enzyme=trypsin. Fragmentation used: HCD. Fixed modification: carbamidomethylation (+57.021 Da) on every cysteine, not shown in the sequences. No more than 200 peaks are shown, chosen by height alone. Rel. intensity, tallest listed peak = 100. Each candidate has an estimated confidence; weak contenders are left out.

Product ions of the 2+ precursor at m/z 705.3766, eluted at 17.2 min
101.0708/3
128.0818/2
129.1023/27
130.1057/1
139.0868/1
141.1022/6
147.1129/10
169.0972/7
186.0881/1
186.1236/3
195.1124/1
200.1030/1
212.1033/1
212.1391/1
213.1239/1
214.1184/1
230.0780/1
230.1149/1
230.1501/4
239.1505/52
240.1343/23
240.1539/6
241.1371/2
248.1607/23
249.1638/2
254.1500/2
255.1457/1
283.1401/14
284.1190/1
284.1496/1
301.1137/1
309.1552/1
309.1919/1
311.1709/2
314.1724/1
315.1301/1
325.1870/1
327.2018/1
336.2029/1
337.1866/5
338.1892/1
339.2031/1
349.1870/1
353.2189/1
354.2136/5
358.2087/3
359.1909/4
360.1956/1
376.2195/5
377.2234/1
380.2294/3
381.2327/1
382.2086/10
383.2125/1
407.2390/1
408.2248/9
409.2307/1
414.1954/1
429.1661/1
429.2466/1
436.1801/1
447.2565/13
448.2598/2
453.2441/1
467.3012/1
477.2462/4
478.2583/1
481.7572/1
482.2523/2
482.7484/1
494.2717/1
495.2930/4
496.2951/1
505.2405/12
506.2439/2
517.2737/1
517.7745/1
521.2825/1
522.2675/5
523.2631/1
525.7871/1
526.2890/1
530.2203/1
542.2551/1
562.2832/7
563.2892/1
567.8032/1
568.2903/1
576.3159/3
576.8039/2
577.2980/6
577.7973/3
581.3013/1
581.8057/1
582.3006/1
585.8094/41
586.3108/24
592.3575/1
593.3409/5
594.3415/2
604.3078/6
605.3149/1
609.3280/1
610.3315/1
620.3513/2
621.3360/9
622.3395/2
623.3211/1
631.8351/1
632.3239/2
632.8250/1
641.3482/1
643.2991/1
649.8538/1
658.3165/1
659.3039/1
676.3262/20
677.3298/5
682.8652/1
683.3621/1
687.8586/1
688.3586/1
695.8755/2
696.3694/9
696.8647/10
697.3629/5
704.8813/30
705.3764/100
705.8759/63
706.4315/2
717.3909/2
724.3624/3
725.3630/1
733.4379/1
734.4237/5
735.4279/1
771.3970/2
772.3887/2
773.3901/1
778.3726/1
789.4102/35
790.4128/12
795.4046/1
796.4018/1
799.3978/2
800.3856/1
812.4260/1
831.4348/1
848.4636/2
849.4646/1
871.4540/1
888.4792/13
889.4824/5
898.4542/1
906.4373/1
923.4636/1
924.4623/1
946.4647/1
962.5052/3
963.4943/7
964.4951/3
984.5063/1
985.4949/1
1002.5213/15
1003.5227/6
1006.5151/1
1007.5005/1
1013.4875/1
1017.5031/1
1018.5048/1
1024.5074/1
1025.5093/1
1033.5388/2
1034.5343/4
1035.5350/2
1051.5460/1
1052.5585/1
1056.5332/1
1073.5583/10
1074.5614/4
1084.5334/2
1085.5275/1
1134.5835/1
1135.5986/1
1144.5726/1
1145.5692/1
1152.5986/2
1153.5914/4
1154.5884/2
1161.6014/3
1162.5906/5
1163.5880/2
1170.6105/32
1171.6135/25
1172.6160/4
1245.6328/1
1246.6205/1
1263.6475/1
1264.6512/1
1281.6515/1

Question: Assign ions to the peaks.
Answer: 101.0708: Q immonium; 129.1023: y1-H2O; 130.1057: y1-H2O isotope; 141.1022: PA-CO internal; 147.1129: y1; 169.0972: PA internal; 186.0881: AN internal; 186.1236: NV-CO internal; 200.1030: AQ internal; 212.1033: QT-H2O internal; 212.1391: a2; 214.1184: NV internal; 230.0780: ND internal; 230.1149: QT internal; 230.1501: y2-H2O; 240.1343: b2; 241.1371: b2 isotope; 248.1607: y2; 249.1638: y2 isotope; 283.1401: PAN internal; 301.1137: NDA internal; 309.1919: a3; 311.1709: b6++; 315.1301: DAQ internal; 327.2018: NVL internal; 337.1866: b3; 338.1892: b3 isotope; 358.2087: y3-H2O; 359.1909: y3-NH3; 360.1956: y3-NH3 isotope; 376.2195: y3; 377.2234: y3 isotope; 380.2294: a4; 381.2327: a4 isotope; 382.2086: PANV internal; 383.2125: PANV internal isotope; 408.2248: b4; 409.2307: b4 isotope; 414.1954: LNDA internal; 429.2466: y4-H2O; 447.2565: y4; 448.2598: y4 isotope; 482.2523: b9++; 494.2717: a5; 495.2930: PANVL internal; 496.2951: PANVL internal isotope; 505.2405: b5-NH3; 506.2439: b5-NH3 isotope; 522.2675: b5; 562.2832: y5; 563.2892: y5 isotope; 576.8039: y11-H2O++; 577.2980: y11-NH3++; 577.7973: y11-NH3++ isotope; 585.8094: y11++; 586.3108: y11++ isotope; 593.3409: a6; 594.3415: a6 isotope; 604.3078: b6-NH3; 605.3149: b6-NH3 isotope; 621.3360: b6; 622.3395: b6 isotope; 623.3211: b12-H2O++; 632.3239: b12++; 632.8250: b12++ isotope; 641.3482: y12-NH3++; 649.8538: y12++; 658.3165: y6-H2O; 659.3039: y6-NH3; 676.3262: y6; 677.3298: y6 isotope; 696.3694: parent-H2O++; 696.8647: parent-NH3++; 697.3629: parent-NH3++ isotope; 705.3764: parent++; 705.8759: parent++ isotope; 717.3909: b7-NH3; 734.4237: b7; 735.4279: b7 isotope; 771.3970: y7-H2O; 772.3887: y7-NH3; 773.3901: y7-NH3 isotope; 789.4102: y7; 790.4128: y7 isotope; 831.4348: b8-NH3; 848.4636: b8; 849.4646: b8 isotope; 871.4540: y8-NH3; 888.4792: y8; 889.4824: y8 isotope; 946.4647: b9-NH3; 963.4943: b9; 964.4951: b9 isotope; 984.5063: y9-H2O; 985.4949: y9-NH3; 1002.5213: y9; 1003.5227: y9 isotope; 1017.5031: b10-NH3; 1018.5048: b10-NH3 isotope; 1034.5343: b10; 1035.5350: b10 isotope; 1056.5332: y10-NH3; 1073.5583: y10; 1074.5614: y10 isotope; 1134.5835: a11; 1144.5726: b11-H2O; 1145.5692: b11-NH3; 1152.5986: y11-H2O; 1153.5914: y11-NH3; 1154.5884: y11-NH3 isotope; 1162.5906: b11; 1163.5880: b11 isotope; 1170.6105: y11; 1171.6135: y11 isotope; 1172.6160: y11 2nd isotope; 1245.6328: b12-H2O

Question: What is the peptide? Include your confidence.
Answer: [-17.0265]-QKPANVLNDAQTK
Estimated probability: 99%

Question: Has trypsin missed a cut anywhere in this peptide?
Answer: It has none.

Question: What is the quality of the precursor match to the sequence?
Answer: Taking 705.3728 as the calculated m/z, the error equals +5.4 ppm.

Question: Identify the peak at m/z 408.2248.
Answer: Peak at m/z 408.2248, assigned b4: the first 4 residues (QKPA), charge 1+.

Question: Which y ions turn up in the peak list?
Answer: y1, y2, y3, y4, y5, y6, y7, y8, y9, y10, y11 and y12.